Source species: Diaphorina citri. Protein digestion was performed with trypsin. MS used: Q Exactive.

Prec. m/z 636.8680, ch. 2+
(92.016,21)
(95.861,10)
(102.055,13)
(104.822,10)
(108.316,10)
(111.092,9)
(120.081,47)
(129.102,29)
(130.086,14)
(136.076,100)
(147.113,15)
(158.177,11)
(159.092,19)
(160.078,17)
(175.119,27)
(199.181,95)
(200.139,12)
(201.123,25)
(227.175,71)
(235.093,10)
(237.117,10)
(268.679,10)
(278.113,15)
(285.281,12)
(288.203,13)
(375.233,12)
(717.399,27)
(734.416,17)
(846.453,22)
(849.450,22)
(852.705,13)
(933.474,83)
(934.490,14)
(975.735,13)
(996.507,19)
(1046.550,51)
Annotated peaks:
imm. E: 102.055
imm. W: 159.092
y1: 175.119
a2: 199.181
internal IS: 201.123
b2: 227.175
y2: 288.203
y3: 375.233
y6: 717.399
y7: 846.453
y8: 933.474
y9: 1046.550
Best hit: LLISEGWVSLR (prob. 99%)
Modifications: none; Molecular formula: C59H97N15O16; Calculated monoisotopic mass: 1271.7238 Da; Intensity explained: 50%; Bond coverage: 7 of 10; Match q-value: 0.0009; Protein match: Staphylococcal nuclease domain-containing protein 1-like (LOC103515830, A0A3Q0JB82); Taxon: Diaphorina citri